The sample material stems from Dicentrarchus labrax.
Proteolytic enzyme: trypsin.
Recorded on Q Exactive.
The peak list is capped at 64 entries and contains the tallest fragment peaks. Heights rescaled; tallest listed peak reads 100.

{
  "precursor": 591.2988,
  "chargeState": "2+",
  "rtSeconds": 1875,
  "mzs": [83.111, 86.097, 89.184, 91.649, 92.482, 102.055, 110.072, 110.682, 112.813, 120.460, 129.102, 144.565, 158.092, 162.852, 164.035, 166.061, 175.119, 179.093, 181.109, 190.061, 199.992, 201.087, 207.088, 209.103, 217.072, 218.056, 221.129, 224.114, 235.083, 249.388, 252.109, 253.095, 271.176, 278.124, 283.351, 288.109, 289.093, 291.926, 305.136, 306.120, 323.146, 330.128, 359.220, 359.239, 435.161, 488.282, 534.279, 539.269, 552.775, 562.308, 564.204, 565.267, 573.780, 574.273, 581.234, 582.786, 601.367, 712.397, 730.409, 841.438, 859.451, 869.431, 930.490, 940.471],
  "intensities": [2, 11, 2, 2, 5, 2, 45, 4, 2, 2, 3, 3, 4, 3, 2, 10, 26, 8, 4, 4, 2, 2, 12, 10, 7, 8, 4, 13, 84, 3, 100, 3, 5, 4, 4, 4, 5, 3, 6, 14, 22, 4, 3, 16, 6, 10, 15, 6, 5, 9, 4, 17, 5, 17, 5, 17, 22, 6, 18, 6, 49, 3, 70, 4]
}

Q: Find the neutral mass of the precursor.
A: 1180.583 Da, found by subtracting 1.00728 from the m/z and multiplying the difference by 2.

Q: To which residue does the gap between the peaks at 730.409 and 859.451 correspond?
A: Observed 129.042, residue mass 129.043, matched to glutamate (E).

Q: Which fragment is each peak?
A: {"immonium L/I": 86.097, "immonium E": 102.055, "immonium H": 110.072, "y1-NH3": 158.092, "y1": 175.119, "int. HA-CO": 181.109, "int. AE": 201.087, "int. HA": 209.103, "a2": 224.114, "b2-NH3": 235.083, "b2": 252.109, "y2-NH3": 271.176, "b3-H2O": 305.136, "b3-NH3": 306.120, "b3": 323.146, "int. AEE": 330.128, "y3": 359.239, "b4-NH3": 435.161, "y4": 488.282, "y9++": 534.279, "b5-NH3": 564.204, "b5": 581.234, "p-NH3++": 582.786, "y5": 601.367, "y6-H2O": 712.397, "y6": 730.409, "y7-H2O": 841.438, "y7": 859.451, "y8": 930.490}

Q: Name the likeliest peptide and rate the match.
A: NHAEELEALR
Confidence: firm, 99%

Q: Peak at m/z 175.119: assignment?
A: m/z 175.119 corresponds to y1, i.e. the last residue (R), charge 1+.